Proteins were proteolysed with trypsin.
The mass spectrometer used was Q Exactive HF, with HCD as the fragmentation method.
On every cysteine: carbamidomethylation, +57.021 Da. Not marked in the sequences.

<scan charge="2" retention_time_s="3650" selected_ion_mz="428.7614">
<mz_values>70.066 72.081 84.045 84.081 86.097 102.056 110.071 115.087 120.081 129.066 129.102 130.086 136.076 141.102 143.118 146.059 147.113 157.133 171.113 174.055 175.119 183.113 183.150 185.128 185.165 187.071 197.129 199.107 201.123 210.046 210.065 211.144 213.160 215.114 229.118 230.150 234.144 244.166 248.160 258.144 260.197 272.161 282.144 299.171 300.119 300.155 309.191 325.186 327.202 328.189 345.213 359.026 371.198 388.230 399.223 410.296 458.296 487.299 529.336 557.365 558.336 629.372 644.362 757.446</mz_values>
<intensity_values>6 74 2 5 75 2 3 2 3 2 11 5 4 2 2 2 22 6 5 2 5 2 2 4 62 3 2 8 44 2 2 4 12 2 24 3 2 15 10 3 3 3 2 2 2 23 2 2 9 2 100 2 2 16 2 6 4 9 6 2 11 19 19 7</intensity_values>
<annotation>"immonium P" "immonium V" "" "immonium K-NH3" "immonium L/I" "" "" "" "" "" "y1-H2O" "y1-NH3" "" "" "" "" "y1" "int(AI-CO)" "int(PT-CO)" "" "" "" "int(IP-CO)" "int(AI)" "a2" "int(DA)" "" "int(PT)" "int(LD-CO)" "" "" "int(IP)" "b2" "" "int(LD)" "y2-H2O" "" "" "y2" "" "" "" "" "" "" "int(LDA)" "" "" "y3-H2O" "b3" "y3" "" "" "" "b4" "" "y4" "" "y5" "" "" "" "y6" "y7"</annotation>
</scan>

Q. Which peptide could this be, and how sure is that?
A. VLDAIPTK, probability 99%

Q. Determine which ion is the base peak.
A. m/z 345.213 is y3: the last 3 residues (PTK), charge 1+.